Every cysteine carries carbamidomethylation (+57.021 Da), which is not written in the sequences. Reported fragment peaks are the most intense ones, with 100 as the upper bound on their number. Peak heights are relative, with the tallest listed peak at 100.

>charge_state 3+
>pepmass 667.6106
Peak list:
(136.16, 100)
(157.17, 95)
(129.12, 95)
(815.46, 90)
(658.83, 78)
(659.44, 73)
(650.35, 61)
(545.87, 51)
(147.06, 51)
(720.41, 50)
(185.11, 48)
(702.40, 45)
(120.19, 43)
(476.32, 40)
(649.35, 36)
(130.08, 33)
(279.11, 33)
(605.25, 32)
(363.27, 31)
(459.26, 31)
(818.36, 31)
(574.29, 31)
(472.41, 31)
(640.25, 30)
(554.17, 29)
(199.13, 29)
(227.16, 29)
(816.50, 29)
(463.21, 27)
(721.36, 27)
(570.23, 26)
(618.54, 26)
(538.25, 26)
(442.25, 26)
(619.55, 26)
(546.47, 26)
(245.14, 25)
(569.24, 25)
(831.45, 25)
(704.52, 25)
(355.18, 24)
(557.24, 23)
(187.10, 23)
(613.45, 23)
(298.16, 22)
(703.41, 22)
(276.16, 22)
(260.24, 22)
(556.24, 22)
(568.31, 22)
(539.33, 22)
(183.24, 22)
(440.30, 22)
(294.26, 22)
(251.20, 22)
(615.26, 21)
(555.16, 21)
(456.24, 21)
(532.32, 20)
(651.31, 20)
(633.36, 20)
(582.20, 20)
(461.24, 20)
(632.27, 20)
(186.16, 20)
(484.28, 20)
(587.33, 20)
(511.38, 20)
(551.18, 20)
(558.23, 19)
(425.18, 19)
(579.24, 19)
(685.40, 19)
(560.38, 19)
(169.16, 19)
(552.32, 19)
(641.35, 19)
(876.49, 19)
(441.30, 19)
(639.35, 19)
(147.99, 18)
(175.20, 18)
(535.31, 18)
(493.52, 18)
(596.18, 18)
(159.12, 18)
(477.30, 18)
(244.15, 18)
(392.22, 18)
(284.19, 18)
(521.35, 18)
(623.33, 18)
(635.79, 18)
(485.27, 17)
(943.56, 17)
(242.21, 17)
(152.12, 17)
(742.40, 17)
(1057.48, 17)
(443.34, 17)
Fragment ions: 147.06 [y1+], 294.26 [y2+], 461.24 [y3+], 574.29 [y4+], 818.36 [y6+], 538.25 [y8++], 185.11 [b2+], 463.21 [b4+], 129.12 [y1-H2O+], 276.16 [y2-H2O+], 363.27 [y3-H3PO4+], 476.32 [y4-H3PO4+], 556.24 [y4-H2O+], 557.24 [y4-NH3+], 605.25 [y5-H3PO4+], 720.41 [y6-H3PO4+], 157.17 [a2+], 120.19 [Imm-F], 136.16 [Imm-Y], 721.36 [y6-H3PO4+ M+1]
Possible peptides:
  ALYDYDGQEQDELS[Phospho]FK, confident
Modifications: phosphorylation on S14 | Molecular formula: C85H122N19O35P | Precursor error: +0.6 ppm | Share of listed intensity explained: 29% | Bonds covered: 8 of 15 | Protein's organism: Homo sapiens

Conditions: Sample origin: Homo sapiens. The sample: material: fresh frozen brain tissue; clinical group: normal brain. What were the spectra measured on? Orbitrap Fusion Lumos. Expect fragment mass errors of up to 0.5 m/z.